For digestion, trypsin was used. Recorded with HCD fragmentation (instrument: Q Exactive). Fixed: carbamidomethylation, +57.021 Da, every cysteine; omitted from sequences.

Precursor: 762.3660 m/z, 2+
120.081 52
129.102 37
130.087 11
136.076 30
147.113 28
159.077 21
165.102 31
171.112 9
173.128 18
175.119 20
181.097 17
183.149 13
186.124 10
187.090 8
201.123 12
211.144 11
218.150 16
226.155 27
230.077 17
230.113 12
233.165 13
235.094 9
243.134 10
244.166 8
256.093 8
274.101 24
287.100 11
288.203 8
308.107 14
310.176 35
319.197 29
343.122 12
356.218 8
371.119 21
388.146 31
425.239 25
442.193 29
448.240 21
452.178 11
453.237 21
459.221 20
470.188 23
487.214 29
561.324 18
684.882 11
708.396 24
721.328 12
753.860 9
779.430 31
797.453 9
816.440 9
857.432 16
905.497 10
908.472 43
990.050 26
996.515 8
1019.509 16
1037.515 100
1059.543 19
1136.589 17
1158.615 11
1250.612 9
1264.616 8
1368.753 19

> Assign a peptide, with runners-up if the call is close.
TGDNVEEAFLETAK (very strong)

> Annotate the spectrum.
m/z 120.081: imm. F
m/z 129.102: y1-H2O+
m/z 130.087: y1-NH3+
m/z 147.113: y1+
m/z 159.077: b2+
m/z 201.123: y2-NH3+
m/z 218.150: y2+
m/z 230.077: int. DN
m/z 243.134: int. LE
m/z 256.093: b3-H2O+
m/z 274.101: b3+
m/z 287.100: int. GDN
m/z 319.197: y3+
m/z 371.119: b4-NH3+
m/z 388.146: b4+
m/z 448.240: y4+
m/z 459.221: a5+
m/z 470.188: b5-NH3+
m/z 487.214: b5+
m/z 561.324: y5+
m/z 708.396: y6+
m/z 779.430: y7+
m/z 908.472: y8+
m/z 1019.509: y9-H2O+
m/z 1037.515: y9+
m/z 1136.589: y10+